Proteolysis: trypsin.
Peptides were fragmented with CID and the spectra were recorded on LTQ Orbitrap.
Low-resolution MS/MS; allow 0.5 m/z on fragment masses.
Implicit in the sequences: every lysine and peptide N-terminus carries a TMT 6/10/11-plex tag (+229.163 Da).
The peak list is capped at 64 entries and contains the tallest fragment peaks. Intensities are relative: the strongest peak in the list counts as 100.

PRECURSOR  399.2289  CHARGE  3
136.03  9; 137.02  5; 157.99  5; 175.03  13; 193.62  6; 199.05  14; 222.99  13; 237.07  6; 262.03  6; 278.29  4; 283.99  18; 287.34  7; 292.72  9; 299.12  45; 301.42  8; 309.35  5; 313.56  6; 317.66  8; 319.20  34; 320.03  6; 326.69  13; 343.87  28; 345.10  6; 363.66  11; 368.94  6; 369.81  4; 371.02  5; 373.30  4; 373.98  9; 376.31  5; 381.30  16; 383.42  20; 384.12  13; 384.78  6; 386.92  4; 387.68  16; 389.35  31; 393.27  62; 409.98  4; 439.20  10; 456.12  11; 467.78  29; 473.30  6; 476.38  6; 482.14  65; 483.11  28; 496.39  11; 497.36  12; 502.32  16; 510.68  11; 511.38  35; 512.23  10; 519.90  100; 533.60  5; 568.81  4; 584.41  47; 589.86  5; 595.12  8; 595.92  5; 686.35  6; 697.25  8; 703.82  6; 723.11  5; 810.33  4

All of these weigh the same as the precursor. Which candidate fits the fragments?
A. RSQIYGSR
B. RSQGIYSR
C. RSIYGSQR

The answer is A.

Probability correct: 0.99
Annotation: y4 at 482.14; prec-H2O 3+ at 393.27; b7 2+ at 511.38; y3 at 319.20; b6 2+ at 467.78; y4 isotope at 483.11; b7-H2O 2+ at 502.32; y1 at 175.03; b2-NH3 at 456.12; b5 2+ at 439.20; imm Y at 136.03; b3 2+ at 301.42; y5 at 595.12; y2 at 262.03; b2 at 473.30; y1-NH3 at 157.99; y7 at 810.33